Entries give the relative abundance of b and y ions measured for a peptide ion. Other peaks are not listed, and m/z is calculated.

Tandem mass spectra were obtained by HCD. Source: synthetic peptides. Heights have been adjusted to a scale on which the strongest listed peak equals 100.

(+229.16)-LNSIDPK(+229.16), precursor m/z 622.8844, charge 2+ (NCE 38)
343.2543 [11] "b1"
376.2757 [17] "y1"
457.2972 [6] "b2"
473.3285 [100] "y2"
544.3292 [8] "b3"
588.3555 [3] "y3"
657.4133 [5] "b4"
701.4395 [1] "y4"
772.4402 [39] "b5"
788.4716 [1] "y5"
902.5145 [3] "y6"

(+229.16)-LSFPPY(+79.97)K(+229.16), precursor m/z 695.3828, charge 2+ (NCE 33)
343.2543 [24] "b1"
376.2757 [12] "y1"
407.2091 [11] "y4 2+"
430.2863 [35] "b2"
577.3547 [73] "b3"
619.3054 [3] "y2"
674.4075 [2] "b4"
716.3582 [13] "y3"
813.4109 [100] "y4"
960.4793 [10] "y5"
1014.4899 [2] "b6"
1047.5114 [12] "y6"

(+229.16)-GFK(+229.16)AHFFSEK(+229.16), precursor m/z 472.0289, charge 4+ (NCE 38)
287.1917 [1] "b1"
333.8762 [11] "b5 3+"
376.2757 [21] "y1"
382.8990 [2] "b6 3+"
396.2626 [16] "b3 2+"
431.7812 [100] "b4 2+"
434.2601 [1] "b2"
500.3106 [90] "b5 2+"
505.3183 [14] "y2"
573.8448 [5] "b6 2+"
592.3503 [43] "y3"
739.4188 [15] "y4"
862.5551 [1] "b4"
886.4872 [2] "y5"

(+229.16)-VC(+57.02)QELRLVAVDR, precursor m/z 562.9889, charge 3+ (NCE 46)
175.1190 [100] "y1"
290.1459 [6] "y2"
329.2386 [20] "b1"
389.2143 [5] "y3"
460.2514 [17] "y4"
471.2982 [7] "y8 2+"
489.2693 [19] "b2"
508.2814 [10] "b6 2+"
559.3198 [13] "y5"
564.8235 [4] "b7 2+"
614.3577 [5] "b8 2+"
617.3278 [12] "b3"
672.4039 [16] "y6"
746.3704 [16] "b4"
859.4545 [5] "b5"
1358.7209 [2] "y11"

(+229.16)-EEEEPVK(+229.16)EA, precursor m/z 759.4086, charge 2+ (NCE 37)
359.2128 [38] "b1"
488.2554 [41] "b2"
576.3555 [38] "y3"
617.2980 [50] "b3"
650.3635 [46] "b7 2+"
675.4238 [7] "y4"
714.8848 [61] "b8 2+"
746.3406 [91] "b4"
772.4766 [100] "y5"
843.3934 [16] "b5"
901.5192 [27] "y6"
942.4617 [23] "b6"
1030.5618 [17] "y7"
1159.6044 [21] "y8"

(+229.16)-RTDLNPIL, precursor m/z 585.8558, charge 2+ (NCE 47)
132.1019 [6] "y1"
245.1860 [6] "y2"
342.2387 [4] "y3"
358.2186 [19] "b4 2+"
386.2713 [13] "b1"
415.2401 [100] "b5 2+"
463.7665 [38] "b6 2+"
487.3190 [4] "b2"
602.3459 [51] "b3"
715.4300 [17] "b4"
785.4404 [8] "y7"
829.4730 [74] "b5"

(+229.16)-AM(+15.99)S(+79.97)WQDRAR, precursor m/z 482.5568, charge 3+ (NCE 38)
175.1190 [43] "y1"
201.6322 [100] "y3 2+"
246.1561 [21] "y2"
259.1457 [11] "y4 2+"
301.2073 [29] "b1"
323.1750 [11] "y5 2+"
402.2572 [14] "y3"
416.2146 [59] "y6 2+"
448.2427 [6] "b2"
645.3427 [3] "y5"

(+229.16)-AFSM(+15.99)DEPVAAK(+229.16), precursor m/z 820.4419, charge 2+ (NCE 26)
301.2073 [47] "b1"
376.2757 [51] "y1"
447.3128 [39] "y2"
448.2757 [36] "b2"
518.3500 [43] "y3"
535.3077 [20] "b3"
617.4184 [5] "y4"
670.3419 [3] "y10 2+"
682.3431 [11] "b4"
714.4711 [94] "y5"
797.3701 [82] "b5"
843.5137 [100] "y6"
926.4127 [51] "b6"
958.5406 [16] "y7"
1105.5760 [7] "y8"
1122.5339 [15] "b8"
1192.6082 [16] "y9"
1193.5710 [20] "b9"
1264.6082 [15] "b10"

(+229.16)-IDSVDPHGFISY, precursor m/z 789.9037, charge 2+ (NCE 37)
269.1132 [2] "y2"
343.2543 [7] "b1"
458.2812 [14] "b2"
497.2638 [17] "b7 2+"
525.7745 [27] "b8 2+"
545.3132 [11] "b3"
599.3087 [4] "b9 2+"
644.3817 [8] "b4"
723.3461 [2] "y6"
759.4086 [100] "b5"
820.3988 [3] "y7"
856.4614 [11] "b6"
993.5203 [1] "b7"

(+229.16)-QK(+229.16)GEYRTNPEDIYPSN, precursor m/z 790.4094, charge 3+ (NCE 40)
133.0608 [7] "y1"
220.0928 [20] "y2"
317.1456 [30] "y3"
358.2288 [3] "b1"
451.2790 [3] "b4 2+"
480.2089 [2] "y4"
532.8107 [1] "b5 2+"
610.8612 [2] "b6 2+"
661.3851 [1] "b7 2+"
715.4867 [2] "b2"
718.4066 [5] "b8 2+"
831.4542 [7] "b10 2+"
888.9677 [100] "b11 2+"
901.5507 [4] "b4"
945.5097 [7] "b12 2+"
1027.0414 [2] "b13 2+"

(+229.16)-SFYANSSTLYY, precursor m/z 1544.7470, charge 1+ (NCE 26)
317.2022 [10] "b1"
345.1445 [7] "y2"
464.2707 [22] "b2"
627.3340 [52] "b3"
698.3711 [55] "b4"
812.4140 [52] "b5"
899.4460 [46] "b6"
986.4781 [53] "b7"
1087.5258 [85] "b8"
1200.6099 [100] "b9"
1363.6731 [54] "b10"

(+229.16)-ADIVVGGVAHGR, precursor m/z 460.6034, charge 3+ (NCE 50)
175.1190 [11] "y1"
185.1033 [3] "y3 2+"
220.6219 [1] "y4 2+"
232.1404 [6] "y2"
301.2073 [6] "b1"
369.1993 [4] "y3"
416.2343 [100] "b2"
440.2365 [6] "y4"
529.3184 [22] "b3"
596.3263 [2] "y6"
628.3867 [6] "b4"
653.3478 [5] "y7"
752.4162 [1] "y8"

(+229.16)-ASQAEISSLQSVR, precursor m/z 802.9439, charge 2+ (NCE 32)
175.1190 [74] "y1"
274.1874 [9] "y2"
301.2073 [77] "b1"
361.2194 [11] "y3"
388.2393 [43] "b2"
489.2780 [14] "y4"
516.2979 [46] "b3"
587.3350 [34] "b4"
602.3621 [6] "y5"
689.3940 [11] "y6"
716.3776 [89] "b5"
776.4261 [37] "y7"
829.4617 [49] "b6"
889.5101 [51] "y8"
916.4937 [29] "b7"
1003.5258 [29] "b8"
1018.5527 [37] "y9"
1089.5898 [57] "y10"
1116.6099 [26] "b9"
1217.6484 [29] "y11"
1244.6685 [29] "b10"
1304.6804 [100] "y12"
1331.7004 [14] "b11"
1430.7688 [20] "b12"